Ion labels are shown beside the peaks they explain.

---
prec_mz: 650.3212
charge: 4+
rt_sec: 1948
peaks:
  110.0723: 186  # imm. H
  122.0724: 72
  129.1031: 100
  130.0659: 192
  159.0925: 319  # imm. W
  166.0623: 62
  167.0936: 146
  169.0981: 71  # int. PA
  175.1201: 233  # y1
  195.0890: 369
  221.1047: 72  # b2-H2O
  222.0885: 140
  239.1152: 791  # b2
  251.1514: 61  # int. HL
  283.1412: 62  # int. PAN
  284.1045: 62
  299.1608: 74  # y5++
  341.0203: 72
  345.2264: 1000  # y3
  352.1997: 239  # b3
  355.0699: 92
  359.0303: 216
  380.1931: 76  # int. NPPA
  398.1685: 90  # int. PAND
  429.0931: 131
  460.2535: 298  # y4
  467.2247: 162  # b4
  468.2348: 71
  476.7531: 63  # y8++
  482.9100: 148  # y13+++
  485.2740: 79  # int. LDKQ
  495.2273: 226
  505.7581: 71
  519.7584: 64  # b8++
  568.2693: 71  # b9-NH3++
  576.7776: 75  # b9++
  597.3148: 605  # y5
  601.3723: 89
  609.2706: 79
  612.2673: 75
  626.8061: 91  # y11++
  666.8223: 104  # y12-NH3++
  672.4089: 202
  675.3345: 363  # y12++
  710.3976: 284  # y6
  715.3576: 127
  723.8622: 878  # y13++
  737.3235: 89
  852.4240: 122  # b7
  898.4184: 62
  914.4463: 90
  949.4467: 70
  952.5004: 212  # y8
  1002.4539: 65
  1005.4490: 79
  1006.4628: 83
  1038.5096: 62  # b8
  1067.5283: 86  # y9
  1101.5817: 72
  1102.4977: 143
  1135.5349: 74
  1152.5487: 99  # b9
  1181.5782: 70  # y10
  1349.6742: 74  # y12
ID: THLDKQEWNPPANDNQLHDGLR
Chance of being right: 99%
Competing matches: nothing close
Elemental formula: C111H168N36O37
Observed mass: 2597.256 Da

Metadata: The sample was obtained from Homo sapiens. Which fragmentation method? HCD.